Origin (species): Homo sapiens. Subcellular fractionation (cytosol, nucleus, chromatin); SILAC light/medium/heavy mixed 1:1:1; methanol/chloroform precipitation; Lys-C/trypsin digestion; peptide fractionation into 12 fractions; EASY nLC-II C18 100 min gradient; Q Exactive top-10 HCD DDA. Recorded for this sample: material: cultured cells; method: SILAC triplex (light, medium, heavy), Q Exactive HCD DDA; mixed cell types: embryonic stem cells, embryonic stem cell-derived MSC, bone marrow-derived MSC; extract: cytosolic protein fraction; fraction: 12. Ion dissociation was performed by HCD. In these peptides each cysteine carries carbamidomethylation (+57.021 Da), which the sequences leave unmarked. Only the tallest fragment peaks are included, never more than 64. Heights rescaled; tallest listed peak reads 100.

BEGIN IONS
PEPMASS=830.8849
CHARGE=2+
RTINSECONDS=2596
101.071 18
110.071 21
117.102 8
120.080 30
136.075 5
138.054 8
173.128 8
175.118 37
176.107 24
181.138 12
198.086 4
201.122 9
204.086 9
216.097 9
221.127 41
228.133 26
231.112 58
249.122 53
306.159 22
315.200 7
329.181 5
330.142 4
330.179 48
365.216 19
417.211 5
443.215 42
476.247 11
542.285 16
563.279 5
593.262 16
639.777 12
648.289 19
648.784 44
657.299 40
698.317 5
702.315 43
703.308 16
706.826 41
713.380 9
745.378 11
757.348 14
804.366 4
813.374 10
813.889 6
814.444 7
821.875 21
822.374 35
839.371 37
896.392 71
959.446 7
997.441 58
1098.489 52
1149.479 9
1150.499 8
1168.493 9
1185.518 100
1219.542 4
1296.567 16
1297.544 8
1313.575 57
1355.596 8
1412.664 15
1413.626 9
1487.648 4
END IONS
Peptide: FTVQSTTGHCVHMR (99%)
PTMs: only the fixed ones
Elemental formula: C69H109N23O21S2
Precursor mass error: -3.4 ppm
Share of listed intensity explained: 82%
From protein: Heterogeneous nuclear ribonucleoprotein F (HNRNPF, P52597)
Species: Homo sapiens
Residues the ladder does not order: none
Peak annotations: 101.07: imm Q, 110.07: imm H, 120.08: imm F, 173.13: TV-CO internal, 175.12: y1, 198.09: QS-H2O internal, 201.12: TV internal, 216.10: QS internal, 221.13: a2, 228.13: VQ internal, 231.11: b2-H2O, 249.12: b2, 306.16: y2, 329.18: TVQ internal, 330.18: b3-H2O, 443.22: y3, 476.25: b4, 542.29: y4, 563.28: b5, 593.26: y10^2, 648.29: y11-H2O^2, 648.78: y11-NH3^2, 657.30: y11^2, 698.32: y12-NH3^2, 702.32: y5, 706.83: y12^2, 757.35: y13^2, 821.88: p-H2O^2, 822.37: p-NH3^2, 839.37: y6, 896.39: y7, 959.45: b9, 997.44: y8, 1098.49: y9, 1168.49: y10-NH3, 1185.52: y10, 1313.58: y11, 1355.60: b12